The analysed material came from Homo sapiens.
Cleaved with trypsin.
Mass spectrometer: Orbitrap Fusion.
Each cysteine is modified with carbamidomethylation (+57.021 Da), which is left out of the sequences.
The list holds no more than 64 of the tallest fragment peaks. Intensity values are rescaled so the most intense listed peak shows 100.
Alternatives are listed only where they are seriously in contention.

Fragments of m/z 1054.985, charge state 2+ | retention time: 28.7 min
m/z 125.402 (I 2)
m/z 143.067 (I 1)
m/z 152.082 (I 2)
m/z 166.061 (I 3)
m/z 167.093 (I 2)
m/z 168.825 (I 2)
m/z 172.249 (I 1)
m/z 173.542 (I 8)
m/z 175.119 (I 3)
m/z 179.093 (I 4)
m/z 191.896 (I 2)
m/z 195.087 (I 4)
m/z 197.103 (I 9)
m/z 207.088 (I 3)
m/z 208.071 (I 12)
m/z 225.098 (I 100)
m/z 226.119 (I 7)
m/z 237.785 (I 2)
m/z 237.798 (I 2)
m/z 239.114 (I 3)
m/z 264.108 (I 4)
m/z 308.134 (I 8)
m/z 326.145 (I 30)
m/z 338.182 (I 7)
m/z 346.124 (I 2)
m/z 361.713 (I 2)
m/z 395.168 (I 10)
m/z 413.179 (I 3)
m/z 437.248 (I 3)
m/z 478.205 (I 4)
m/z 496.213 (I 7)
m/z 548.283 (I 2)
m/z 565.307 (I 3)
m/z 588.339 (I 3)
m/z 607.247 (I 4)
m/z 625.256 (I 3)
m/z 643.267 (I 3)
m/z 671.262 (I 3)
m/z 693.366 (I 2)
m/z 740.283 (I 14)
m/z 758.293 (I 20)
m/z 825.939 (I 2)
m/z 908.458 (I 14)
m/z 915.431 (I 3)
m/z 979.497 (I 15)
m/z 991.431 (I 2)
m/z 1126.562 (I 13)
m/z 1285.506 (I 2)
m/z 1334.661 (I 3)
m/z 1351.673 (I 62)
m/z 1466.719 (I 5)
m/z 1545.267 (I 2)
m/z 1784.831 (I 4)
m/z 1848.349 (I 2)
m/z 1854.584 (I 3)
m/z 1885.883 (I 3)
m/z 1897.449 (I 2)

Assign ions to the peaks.
175.119: y1 +R; 338.182: y2 +Y; 437.248: y3 +V; 565.307: y4 +Q; 693.366: y5 +Q; 908.458: y7 +SQ; 979.497: y8 +A; 1126.562: y9 +F; 1351.673: y11 +PQ; 225.098: b2 +SH; 326.145: b3 +T; 413.179: b4 +S; 643.267: b6 +TE; 758.293: b7 +D; 548.283: y4-17; 207.088: b2-18; 308.134: b3-18; 395.168: b4-18; 496.213: b5-18; 625.256: b6-18; 740.283: b7-18; 197.103: a2; 226.119: int. PQ; 239.114: int. HT; 346.124: int. TED

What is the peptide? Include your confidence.
SHTSTEDPQFASQQQVYR
Match confidence: confident, 99%
Other contenders: -

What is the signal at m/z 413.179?
Ion b4 is the peak at m/z 413.179: the first 4 residues (SHTS), charge 1+.

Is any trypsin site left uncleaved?
No missed sites.